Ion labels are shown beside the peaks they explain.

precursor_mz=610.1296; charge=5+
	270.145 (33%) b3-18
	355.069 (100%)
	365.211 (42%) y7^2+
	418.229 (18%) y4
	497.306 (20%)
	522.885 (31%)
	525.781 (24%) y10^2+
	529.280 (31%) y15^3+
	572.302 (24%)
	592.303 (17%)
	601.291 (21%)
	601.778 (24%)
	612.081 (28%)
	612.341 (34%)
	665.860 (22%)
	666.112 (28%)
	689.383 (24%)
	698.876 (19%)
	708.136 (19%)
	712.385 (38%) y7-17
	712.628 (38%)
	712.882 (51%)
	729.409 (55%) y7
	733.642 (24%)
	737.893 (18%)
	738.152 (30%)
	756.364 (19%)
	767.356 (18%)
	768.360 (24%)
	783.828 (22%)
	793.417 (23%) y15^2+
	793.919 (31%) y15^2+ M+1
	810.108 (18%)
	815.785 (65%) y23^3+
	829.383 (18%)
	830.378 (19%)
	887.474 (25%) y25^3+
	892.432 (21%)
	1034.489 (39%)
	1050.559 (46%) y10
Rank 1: VTSVTNPTIKPHSVPSHTLPSHPITPSSK
How sure: weak, 60%
Measured neutral mass: 3045.612 Da

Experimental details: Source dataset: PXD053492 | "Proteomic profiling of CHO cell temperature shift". Sample from Cricetulus griseus. The sample: strain: CHO-K1 (monoclonal antibody producing); material: cells; medium: SFM-II; treatment: 37 °C (no shift). Proteins were cut into peptides with trypsin. The mass spectrometer used was Orbitrap Eclipse, with HCD as the fragmentation method.